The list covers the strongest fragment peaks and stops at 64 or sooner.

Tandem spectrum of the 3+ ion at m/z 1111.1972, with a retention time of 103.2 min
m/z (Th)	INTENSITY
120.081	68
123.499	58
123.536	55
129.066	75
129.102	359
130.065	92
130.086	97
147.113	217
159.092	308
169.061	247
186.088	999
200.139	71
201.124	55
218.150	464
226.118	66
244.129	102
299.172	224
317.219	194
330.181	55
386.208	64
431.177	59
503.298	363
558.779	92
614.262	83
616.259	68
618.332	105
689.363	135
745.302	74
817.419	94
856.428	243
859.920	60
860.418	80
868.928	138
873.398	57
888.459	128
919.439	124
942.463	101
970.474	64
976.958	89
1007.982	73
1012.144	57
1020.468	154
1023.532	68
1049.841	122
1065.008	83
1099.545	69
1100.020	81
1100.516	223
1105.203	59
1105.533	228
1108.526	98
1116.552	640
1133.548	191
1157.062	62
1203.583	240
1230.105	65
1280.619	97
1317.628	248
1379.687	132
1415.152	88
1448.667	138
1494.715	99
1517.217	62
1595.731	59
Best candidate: GQLSDDEKFLFVDKNFMNSPMAQADWVAK 0.99
PTMs: none; Chemical formula: C149H223N37O46S2; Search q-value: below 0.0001
Ions assigned: 186.088: b(2) | 1116.552: y(10) | 218.150: y(2) | 503.298: y(4) | 129.102: y(1)-18 | 159.092: W immonium | 1317.628: y(12) | 169.061: b(2)-17 | 1203.583: y(11) | 1105.533: precursor-17(3+) | 299.172: b(3) | 147.113: y(1) | 317.219: y(3) | 1133.548: b(10) | 1020.468: b(9) | 1448.667: y(13) | 868.928: b(15)(2+) | 689.363: y(6) | 1379.687: b(12) | 888.459: y(8) | 919.439: y(16)(2+) | 618.332: y(5) | 244.129: internal DK | 942.463: b(16)(2+) | 1494.715: b(13) | 1108.526: b(19)(2+) | 130.086: y(1)-17 | 1280.619: b(11) | 817.419: y(7) | 558.779: y(10)(2+) | 976.958: y(17)(2+) | 1415.152: b(25)(2+) | 1065.008: b(18)(2+) | 614.262: internal PMAQAD | 1100.020: y(19)(2+) | 860.418: b(15)-17(2+) | 745.302: b(7) | 1007.982: b(17)(2+) | 200.139: y(2)-18 | 616.259: b(6) | 120.081: F immonium | 1230.105: y(21)(2+) | 386.208: b(4) | 1517.217: y(26)(2+) | 859.920: b(15)-18(2+) | 1105.203: precursor-18(3+) | 1595.731: y(14) | 431.177: internal LSDD | 873.398: b(8) | 201.124: y(2)-17

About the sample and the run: The sample is from Mus musculus. MTBE/MeOH/NH4Cl extraction; protein pellet lysed in urea, reduced, alkylated, trypsin digested, C18 desalted; nanoLC Q Exactive HF-X, DDA, positive mode. Recorded for this sample: genotype: wild type; health: healthy. Proteins were proteolysed with trypsin. Recorded with HCD fragmentation (instrument: Q Exactive HF-X).